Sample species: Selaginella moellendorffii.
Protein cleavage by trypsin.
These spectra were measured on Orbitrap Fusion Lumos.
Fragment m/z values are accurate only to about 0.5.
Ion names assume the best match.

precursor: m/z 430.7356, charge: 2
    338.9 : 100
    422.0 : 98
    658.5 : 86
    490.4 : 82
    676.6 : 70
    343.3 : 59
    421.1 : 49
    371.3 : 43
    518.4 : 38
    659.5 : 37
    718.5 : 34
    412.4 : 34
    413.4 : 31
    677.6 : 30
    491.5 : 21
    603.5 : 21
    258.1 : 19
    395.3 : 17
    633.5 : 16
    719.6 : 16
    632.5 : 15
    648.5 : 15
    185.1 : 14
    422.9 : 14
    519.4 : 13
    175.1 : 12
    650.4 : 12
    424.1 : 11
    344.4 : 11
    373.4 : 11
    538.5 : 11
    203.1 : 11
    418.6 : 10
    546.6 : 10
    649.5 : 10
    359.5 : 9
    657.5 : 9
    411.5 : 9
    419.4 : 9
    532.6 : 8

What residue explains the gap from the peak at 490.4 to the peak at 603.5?
For a gap of 113.1, the match is leucine or isoleucine (L/I), with residue mass 113.1.

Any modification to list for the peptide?
No.

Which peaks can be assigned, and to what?
y1 = 175.1 | b3 = 258.1 | y3 = 343.3 | b4 = 371.3 | y7^2 = 395.3 | parent-18^2 = 422.0 | y4 = 490.4 | y4 isotope = 491.5 | b5 = 518.4 | b5 isotope = 519.4 | y5 = 603.5 | y6 = 718.5 | y6 isotope = 719.6

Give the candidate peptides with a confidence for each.
* AADLFPAR	99%

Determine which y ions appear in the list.
y1, y3, y4, y5, y6 and y7.